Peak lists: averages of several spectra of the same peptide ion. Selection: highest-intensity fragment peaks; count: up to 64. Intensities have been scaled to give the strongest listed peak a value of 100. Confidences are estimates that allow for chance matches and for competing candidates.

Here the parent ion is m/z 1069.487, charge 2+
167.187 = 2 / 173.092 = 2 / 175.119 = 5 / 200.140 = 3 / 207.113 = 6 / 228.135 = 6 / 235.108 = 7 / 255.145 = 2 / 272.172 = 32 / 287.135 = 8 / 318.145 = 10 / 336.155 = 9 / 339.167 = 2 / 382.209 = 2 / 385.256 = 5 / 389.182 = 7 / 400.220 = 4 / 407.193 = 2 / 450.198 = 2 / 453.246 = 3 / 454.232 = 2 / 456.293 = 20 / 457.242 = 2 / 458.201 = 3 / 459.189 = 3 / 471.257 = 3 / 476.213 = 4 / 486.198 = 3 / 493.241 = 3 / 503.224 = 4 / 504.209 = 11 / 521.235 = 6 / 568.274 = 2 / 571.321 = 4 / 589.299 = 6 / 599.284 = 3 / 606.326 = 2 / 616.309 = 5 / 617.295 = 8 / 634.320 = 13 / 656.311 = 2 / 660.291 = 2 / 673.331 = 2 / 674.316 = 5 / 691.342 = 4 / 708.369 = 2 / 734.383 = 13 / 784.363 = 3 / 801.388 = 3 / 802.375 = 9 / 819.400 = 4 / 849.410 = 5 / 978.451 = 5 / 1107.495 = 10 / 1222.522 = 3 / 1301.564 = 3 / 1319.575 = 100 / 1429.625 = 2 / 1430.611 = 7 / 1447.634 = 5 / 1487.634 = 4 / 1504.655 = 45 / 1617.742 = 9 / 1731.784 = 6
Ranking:
1. AYTANLGQPDEEDYDAIPR, 0.99
PTMs: none
Formula: C92H136N24O35
Share of listed intensity explained: 90%
Bond coverage: 17 of 18
Protein match: Argininosuccinate synthase (argG, P0A6E4)
Identified fragments: 173.092 -> internal-TA | 175.119 -> y1 | 200.140 -> internal-NL-28 | 207.113 -> a2 | 228.135 -> internal-NL | 235.108 -> b2 | 255.145 -> y2-17 | 272.172 -> y2 | 287.135 -> internal-TAN | 318.145 -> b3-18 | 336.155 -> b3 | 385.256 -> y3 | 389.182 -> b4-18 | 400.220 -> internal-TANL | 407.193 -> b4 | 450.198 -> internal-YTAN | 456.293 -> y4 | 493.241 -> a5 | 503.224 -> b5-18 | 504.209 -> b5-17 | 521.235 -> b5 | 571.321 -> y5 | 606.326 -> a6 | 616.309 -> b6-18 | 617.295 -> b6-17 | 634.320 -> b6 | 660.291 -> y11^2 | 673.331 -> b7-18 | 674.316 -> b7-17 | 691.342 -> b7 | 734.383 -> y6 | 801.388 -> b8-18 | 802.375 -> b8-17 | 819.400 -> b8 | 849.410 -> y7 | 978.451 -> y8 | 1107.495 -> y9 | 1222.522 -> y10 | 1301.564 -> y11-18 | 1319.575 -> y11 | 1429.625 -> y12-18 | 1430.611 -> y12-17 | 1447.634 -> y12 | 1487.634 -> y13-17 | 1504.655 -> y13 | 1617.742 -> y14 | 1731.784 -> y15

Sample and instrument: The material is from Escherichia coli. The technique used to fragment the peptides was HCD.